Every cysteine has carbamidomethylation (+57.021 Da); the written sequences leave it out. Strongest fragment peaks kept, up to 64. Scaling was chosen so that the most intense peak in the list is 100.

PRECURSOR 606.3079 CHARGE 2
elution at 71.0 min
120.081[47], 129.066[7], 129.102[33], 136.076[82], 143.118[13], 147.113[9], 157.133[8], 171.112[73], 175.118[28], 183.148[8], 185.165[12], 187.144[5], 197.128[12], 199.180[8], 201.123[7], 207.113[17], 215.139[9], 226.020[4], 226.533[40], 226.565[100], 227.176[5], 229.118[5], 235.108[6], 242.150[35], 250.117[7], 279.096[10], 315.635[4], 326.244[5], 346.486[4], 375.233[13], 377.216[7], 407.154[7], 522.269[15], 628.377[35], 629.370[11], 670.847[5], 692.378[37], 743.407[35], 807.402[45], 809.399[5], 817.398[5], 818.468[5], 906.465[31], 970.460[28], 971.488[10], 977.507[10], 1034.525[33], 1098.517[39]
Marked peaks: 136.076 imm(Y), 171.112 b2, 807.402 y7, 1098.517 y10, 692.378 y6, 743.407 y7-64, 628.377 y6-64, 242.150 b3, 1034.525 y10-64, 906.465 y8-64, 175.118 y1, 970.460 y8, 207.113 int AY-28, 522.269 y4, 143.118 a2, 375.233 y3, 977.507 y9-64, 279.096 int YD, 129.066 int GA, 407.154 int GAYD, 201.123 int SL, 235.108 int AY
Suggested sequence: IGAYDGIM[+15.9949]SLR
Chance of being right: 0.99
Alternatives: nothing close
Matched intensity: 62% | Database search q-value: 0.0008 | Organism: Fervidobacterium pennivorans

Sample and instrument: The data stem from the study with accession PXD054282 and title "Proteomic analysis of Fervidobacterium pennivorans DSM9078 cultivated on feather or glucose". In terms of species, the sample is from Fervidobacterium pennivorans DSM 9078. Sample conditions: strain: DSM 9078; genome: CP003260. Protein cleavage by trypsin. Instrument = Orbitrap Exploris 480.